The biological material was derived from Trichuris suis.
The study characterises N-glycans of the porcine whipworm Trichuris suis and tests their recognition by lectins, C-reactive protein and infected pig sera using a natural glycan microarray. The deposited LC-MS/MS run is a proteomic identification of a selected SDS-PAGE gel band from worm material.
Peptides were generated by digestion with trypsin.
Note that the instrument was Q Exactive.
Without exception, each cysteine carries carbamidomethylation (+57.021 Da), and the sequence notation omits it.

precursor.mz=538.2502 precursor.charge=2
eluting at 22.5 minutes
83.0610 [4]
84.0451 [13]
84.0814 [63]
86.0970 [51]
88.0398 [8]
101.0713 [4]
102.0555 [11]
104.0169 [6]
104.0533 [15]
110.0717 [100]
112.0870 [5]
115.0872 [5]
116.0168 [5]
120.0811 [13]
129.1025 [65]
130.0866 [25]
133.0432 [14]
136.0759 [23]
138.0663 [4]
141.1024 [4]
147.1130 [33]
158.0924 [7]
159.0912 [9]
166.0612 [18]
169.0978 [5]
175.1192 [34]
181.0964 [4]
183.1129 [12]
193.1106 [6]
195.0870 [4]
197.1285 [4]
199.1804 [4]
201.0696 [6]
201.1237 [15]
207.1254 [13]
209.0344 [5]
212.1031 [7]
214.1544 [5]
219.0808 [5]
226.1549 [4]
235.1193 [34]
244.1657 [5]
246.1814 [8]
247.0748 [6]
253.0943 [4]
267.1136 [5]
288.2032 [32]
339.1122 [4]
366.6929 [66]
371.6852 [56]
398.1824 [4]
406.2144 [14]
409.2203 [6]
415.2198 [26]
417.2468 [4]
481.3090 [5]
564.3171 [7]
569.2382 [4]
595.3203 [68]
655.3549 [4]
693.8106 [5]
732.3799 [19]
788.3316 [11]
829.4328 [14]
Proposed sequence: MDPHGYISR
ID confidence: 90%
Modifications: none | Monoisotopic mass: 1074.4917 Da | Source protein: SHSP domain-containing protein (M513_06939, A0A085M4T0) | Position in protein: 99-107 | Precursor neutral mass: 1074.486 Da | Order not shown by the fragments: M1-D2, G5-S8
Matched peaks: 175.1192 = y1, 595.3203 = y5, 732.3799 = y6, 366.6929 = y6++, 829.4328 = y7, 415.2198 = y7++, 247.0748 = b2, 158.0924 = y1-NH3, 406.2144 = y7-H2O++, 219.0808 = a2, 183.1129 = int. IS-H2O, 195.0870 = int. HG, 201.1237 = int. IS, 207.1254 = int. PH-CO, 235.1193 = int. PH, 86.0970 = immonium L/I, 88.0398 = immonium D, 104.0533 = immonium M, 110.0717 = immonium H, 112.0870 = immonium R-NH3, 136.0759 = immonium Y